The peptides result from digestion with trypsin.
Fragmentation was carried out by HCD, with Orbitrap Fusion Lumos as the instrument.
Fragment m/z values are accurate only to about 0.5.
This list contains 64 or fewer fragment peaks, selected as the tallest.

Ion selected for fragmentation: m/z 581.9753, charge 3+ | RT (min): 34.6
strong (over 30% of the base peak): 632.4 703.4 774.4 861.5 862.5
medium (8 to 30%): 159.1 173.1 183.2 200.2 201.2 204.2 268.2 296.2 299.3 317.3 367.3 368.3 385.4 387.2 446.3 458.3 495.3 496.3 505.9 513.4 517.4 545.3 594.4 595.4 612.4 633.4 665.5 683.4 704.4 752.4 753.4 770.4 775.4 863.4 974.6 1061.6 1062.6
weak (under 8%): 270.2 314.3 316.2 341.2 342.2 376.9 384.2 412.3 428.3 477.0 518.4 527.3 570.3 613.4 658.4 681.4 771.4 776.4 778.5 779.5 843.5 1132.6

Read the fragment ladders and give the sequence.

Precursor at m/z 581.9753 and 3+, hence neutral mass 1742.904 Da.

Reading the y ions from the C-terminus, with water plus a proton (19.018) as the start:
y2 204.2: +185.2 = a mass that would fit A + N, or G + K/Q
y3 317.3: +113.1 = L/I
y4 446.3: +129.0 = E
y5 517.4: +71.1 = A
y6 632.4: +115.0 = D
y7 703.4: +71.0 = A
y8 774.4: +71.0 = A
y9 861.5: +87.1 = S
y10 974.6: +113.1 = L/I
y11 1061.6: +87.0 = S
y12 1132.6: +71.0 = A
Going from the last y ion to the whole peptide (MH+): 611.3 = unidentified residues

Reading from the N-terminal end, the b series starts at a proton (1.007):
b2 201.2: +200.2 = a mass that would fit A + E, or C + P, or L/I + S, or T + V
b3 314.3: +113.1 = L/I
b4 385.4: +71.1 = A
b5 513.4: +128.0 = K/Q
b6 612.4: +99.0 = V
b7 683.4: +71.0 = A
b8 770.4: +87.0 = S

From these steps alone: [200.2]LA(K/Q)VASLSAADAEL[185.2]. L = Leu or Ile.

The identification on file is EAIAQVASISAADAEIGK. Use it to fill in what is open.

200.2: EA, 200.080 by calculation
185.2: GK, 185.116 by calculation
The peptide's calculated mass is 1742.905 Da.

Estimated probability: 99%
Explained peaks:
ion	m/z
y(2)	204.2
y(3)	317.3
y(4)	446.3
y(5)	517.4
y(6)	632.4
y(7)	703.4
y(8)	774.4
y(9)	861.5
y(10)	974.6
y(11)	1061.6
y(12)	1132.6
b(2)	201.2
b(3)	314.3
b(4)	385.4
b(5)	513.4
b(6)	612.4
b(7)	683.4
b(8)	770.4
y(3)-H2O	299.3
y(4)-H2O	428.3
y(9)-H2O	843.5
b(2)-H2O	183.2
b(3)-H2O	296.2
b(4)-H2O	367.3
b(5)-H2O	495.3
b(6)-H2O	594.4
b(7)-H2O	665.5
b(8)-H2O	752.4
b(10)-H2O^2	477.0
a(2)	173.1
y(5) M+1	518.4
b(6) M+1	613.4
y(6) M+1	633.4
y(7) M+1	704.4
b(8) M+1	771.4
y(8) M+1	775.4
y(9) M+1	862.5
y(11) M+1	1062.6